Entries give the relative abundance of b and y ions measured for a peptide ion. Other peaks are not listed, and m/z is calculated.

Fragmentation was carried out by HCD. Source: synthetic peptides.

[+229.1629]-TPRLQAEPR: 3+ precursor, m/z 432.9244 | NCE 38
> 175.119:100 [y1]
> 272.172:45 [y2]
> 292.690:7 [b3++]
> 331.218:17 [b1]
> 349.232:2 [b4++]
> 401.214:3 [y3]
> 413.261:6 [b5++]
> 448.779:6 [b6++]
> 472.251:12 [y4]
> 483.778:12 [y8++]
> 513.301:28 [b7++]
> 561.827:4 [b8++]
> 600.310:5 [y5]
> 713.394:6 [y6]

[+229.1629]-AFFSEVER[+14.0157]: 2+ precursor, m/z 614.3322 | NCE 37
> 189.135:100 [y1]
> 301.207:30 [b1]
> 318.177:3 [y2]
> 417.246:18 [y3]
> 448.276:20 [b2]
> 546.288:2 [y4]
> 595.344:16 [b3]
> 633.320:8 [y5]
> 682.376:13 [b4]
> 780.389:10 [y6]
> 811.419:45 [b5]
> 910.487:15 [b6]
> 927.457:17 [y7]
> 1039.530:14 [b7]

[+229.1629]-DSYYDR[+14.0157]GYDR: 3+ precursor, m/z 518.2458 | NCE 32
> 175.119:63 [y1]
> 290.146:3 [y2]
> 340.677:76 [y5++]
> 345.197:12 [b1]
> 398.191:5 [y6++]
> 432.229:9 [b2]
> 453.209:3 [y3]
> 479.723:2 [y7++]
> 510.231:28 [y4]
> 522.253:8 [b6++]
> 550.764:3 [b7++]
> 561.254:2 [y8++]
> 595.292:24 [b3]
> 604.770:31 [y9++]
> 632.296:6 [b8++]
> 689.809:100 [b9++]
> 758.356:6 [b4]
> 873.383:31 [b5]

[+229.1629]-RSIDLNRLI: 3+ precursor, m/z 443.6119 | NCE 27
> 132.102:8 [y1]
> 193.639:6 [b1++]
> 237.155:6 [b2++]
> 245.186:3 [y2]
> 351.211:100 [b4++]
> 401.287:6 [y3]
> 407.753:8 [b5++]
> 464.774:8 [b6++]
> 515.330:17 [y4]
> 628.414:36 [y5]
> 743.441:11 [y6]

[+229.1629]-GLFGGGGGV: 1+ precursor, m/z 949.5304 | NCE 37
> 118.086:1 [y1]
> 175.108:3 [y2]
> 232.129:2 [y3]
> 287.192:89 [b1]
> 289.151:2 [y4]
> 346.172:2 [y5]
> 400.276:100 [b2]
> 403.194:3 [y6]
> 547.344:39 [b3]
> 550.262:3 [y7]
> 604.366:22 [b4]
> 661.387:16 [b5]
> 718.409:12 [b6]
> 775.430:8 [b7]
> 832.451:6 [b8]

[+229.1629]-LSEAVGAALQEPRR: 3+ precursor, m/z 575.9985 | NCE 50
> 175.119:60 [y1]
> 214.640:13 [y3++]
> 343.254:28 [b1]
> 428.273:10 [y3]
> 430.286:31 [b2]
> 557.315:2 [y4]
> 559.329:100 [b3]
> 630.366:88 [b4]
> 685.374:2 [y5]
> 729.434:15 [b5]
> 786.456:37 [b6]
> 857.493:12 [b7]
> 869.495:1 [y7]
> 928.530:3 [b8]
> 940.532:2 [y8]
> 997.554:2 [y9]

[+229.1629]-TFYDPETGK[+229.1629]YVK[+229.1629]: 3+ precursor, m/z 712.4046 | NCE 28
> 331.218:14 [b1]
> 376.276:16 [y1]
> 475.344:7 [y2]
> 478.286:9 [b2]
> 498.336:2 [y4++]
> 526.847:4 [y5++]
> 577.371:14 [y6++]
> 638.407:8 [y3]
> 641.350:7 [b3]
> 641.892:2 [y7++]
> 690.419:100 [y8++]
> 747.932:4 [y9++]
> 749.403:3 [b9++]
> 756.377:73 [b4]
> 829.464:3 [y10++]
> 830.935:4 [b10++]
> 880.469:3 [b11++]
> 902.998:5 [y11++]
> 982.472:5 [b6]
> 1052.687:2 [y5]
> 1153.734:2 [y6]
> 1379.830:5 [y8]

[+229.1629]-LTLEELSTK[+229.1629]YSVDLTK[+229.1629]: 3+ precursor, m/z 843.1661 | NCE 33
> 343.254:62 [b1]
> 376.276:63 [y1]
> 444.302:26 [b2]
> 477.323:31 [y2]
> 557.386:18 [b3]
> 590.407:98 [y3]
> 686.429:22 [b4]
> 705.434:32 [y4]
> 706.432:32 [y8++]
> 737.450:63 [b9++]
> 756.956:21 [y9++]
> 800.472:34 [y10++]
> 804.503:17 [y5]
> 815.471:75 [b5]
> 818.982:41 [b10++]
> 857.014:44 [y11++]
> 862.498:39 [b11++]
> 891.535:34 [y6]
> 912.032:23 [b12++]
> 921.535:26 [y12++]
> 928.555:15 [b6]
> 969.545:100 [b13++]
> 986.056:28 [y13++]
> 1015.587:10 [b7]
> 1026.087:15 [b14++]
> 1042.598:27 [y14++]
> 1054.598:27 [y7]
> 1076.611:11 [b15++]
> 1093.122:48 [y15++]
> 1116.635:4 [b8]

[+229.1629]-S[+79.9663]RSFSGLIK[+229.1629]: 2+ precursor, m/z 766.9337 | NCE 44
> 376.276:100 [y1]
> 489.360:29 [y2]
> 602.444:9 [y3]
> 659.465:18 [y4]
> 746.497:14 [y5]
> 893.566:5 [y6]
> 980.598:8 [y7]